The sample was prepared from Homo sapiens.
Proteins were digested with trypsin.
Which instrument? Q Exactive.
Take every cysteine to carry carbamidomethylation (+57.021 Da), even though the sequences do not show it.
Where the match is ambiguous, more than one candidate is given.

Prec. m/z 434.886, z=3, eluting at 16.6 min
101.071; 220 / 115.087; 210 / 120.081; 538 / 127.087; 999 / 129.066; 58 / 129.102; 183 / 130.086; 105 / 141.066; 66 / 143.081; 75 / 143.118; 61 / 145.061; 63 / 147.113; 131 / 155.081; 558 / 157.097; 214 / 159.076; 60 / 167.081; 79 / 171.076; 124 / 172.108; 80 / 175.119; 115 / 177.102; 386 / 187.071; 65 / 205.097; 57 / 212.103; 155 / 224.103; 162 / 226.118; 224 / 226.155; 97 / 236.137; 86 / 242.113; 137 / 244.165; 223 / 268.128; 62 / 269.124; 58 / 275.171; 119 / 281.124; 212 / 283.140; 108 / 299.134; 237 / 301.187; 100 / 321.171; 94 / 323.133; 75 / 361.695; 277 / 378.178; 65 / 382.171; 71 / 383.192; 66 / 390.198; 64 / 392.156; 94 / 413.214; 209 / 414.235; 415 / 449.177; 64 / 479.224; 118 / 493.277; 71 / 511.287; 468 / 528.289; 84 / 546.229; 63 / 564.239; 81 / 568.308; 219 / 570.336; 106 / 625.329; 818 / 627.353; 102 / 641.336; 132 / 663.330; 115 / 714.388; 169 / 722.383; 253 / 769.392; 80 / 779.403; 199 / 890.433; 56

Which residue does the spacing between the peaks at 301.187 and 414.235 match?
Gap 113.048: proline (P) with oxidation, residue mass 113.048.

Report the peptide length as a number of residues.
15 residues in total.

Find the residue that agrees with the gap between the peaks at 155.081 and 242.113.
The match is serine (S): gap 87.032, residue mass 87.032.

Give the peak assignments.
immonium Q 101.07; a2 127.09; y1-H2O 129.10; y1-NH3 130.09; internal P(+15.99)G-CO 143.08; internal SG 145.06; y1 147.11; b2 155.08; internal P(+15.99)G 171.08; internal GPG 212.10; b3-H2O 224.10; internal PQ 226.12; y2-H2O 226.16; b3 242.11; y2 244.17; internal GPP(+15.99) 268.13; internal GPGG 269.12; b4-H2O 281.12; internal GPQ 283.14; b4 299.13; y3 301.19; y8(2+) 361.70; b5-H2O 378.18; y4 414.24; internal PGGPP(+15.99)G 479.22; y5 511.29; b7-NH3 564.24; y6 568.31; y7 625.33; y8 722.38; y9 779.40; y10-NH3 890.43

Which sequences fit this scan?
GPSGPQGPGGPP(+15.99)GPK
Probability correct: 0.90

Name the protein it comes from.
Collagen alpha-1(I) chain (COL1A1, P02452), residues 416 to 430.

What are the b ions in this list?
b2, b3 and b4.

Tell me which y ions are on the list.
y1, y2, y3, y4, y5, y6, y7, y8 and y9.